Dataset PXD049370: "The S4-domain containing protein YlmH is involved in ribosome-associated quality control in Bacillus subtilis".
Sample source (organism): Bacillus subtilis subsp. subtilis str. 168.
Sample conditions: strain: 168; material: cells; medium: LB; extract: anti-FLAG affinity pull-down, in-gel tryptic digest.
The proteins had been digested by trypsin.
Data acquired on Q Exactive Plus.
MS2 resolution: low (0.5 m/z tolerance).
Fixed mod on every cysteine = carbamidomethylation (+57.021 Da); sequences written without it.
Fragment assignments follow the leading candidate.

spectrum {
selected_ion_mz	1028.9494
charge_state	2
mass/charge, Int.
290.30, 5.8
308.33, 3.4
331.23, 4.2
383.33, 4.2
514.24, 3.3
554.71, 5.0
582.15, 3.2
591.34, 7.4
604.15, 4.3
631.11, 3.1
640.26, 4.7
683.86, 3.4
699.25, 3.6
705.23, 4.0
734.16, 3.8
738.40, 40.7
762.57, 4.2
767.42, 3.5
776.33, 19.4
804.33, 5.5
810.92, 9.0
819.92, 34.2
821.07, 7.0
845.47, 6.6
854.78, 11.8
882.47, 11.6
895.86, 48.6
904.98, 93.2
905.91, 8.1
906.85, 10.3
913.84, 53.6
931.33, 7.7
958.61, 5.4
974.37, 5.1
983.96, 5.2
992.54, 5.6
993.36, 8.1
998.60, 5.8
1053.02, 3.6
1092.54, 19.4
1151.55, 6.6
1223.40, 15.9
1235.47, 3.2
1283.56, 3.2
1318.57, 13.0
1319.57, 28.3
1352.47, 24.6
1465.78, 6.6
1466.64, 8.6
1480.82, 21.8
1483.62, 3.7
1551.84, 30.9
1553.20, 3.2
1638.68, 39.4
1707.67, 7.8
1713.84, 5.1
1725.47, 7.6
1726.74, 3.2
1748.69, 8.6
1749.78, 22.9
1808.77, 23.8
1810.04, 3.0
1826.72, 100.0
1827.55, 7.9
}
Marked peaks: 705.23 [y7], 1151.55 [y11], 1319.57 [y13 +PA], 1466.64 [y14 +F], 1749.78 [y17 +PGE], 308.33 [b3 +HGL], 591.34 [b6 +PGE], 738.40 [b7 +F], 1092.54 [b11], 1223.40 [b12 +M], 1352.47 [b13 +E], 1480.82 [b14 +Q], 1551.84 [b15 +A], 776.33 [b15(2+)], 1638.68 [b16 +S], 819.92 [b16(2+)], 1826.72 [b18 +ST], 913.84 [b18(2+)], 290.30 [b3-H2O], 810.92 [b16-H2O(2+)], 1707.67 [b17-H2O], 1808.77 [b18-H2O], 904.98 [b18-H2O(2+)], 993.36 [a10], 1827.55 [b18+i]
Call: HGLPGEFPADAMEQASSTPD [99%]
Modified residues: none | Molecular formula: C87H129N23O33S | Error: -0.1 ppm | Intensity explained: 71% | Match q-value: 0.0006 | Organism: Bacillus subtilis | Precursor neutral mass: 2055.884 Da | Termini: one end was not made by the enzyme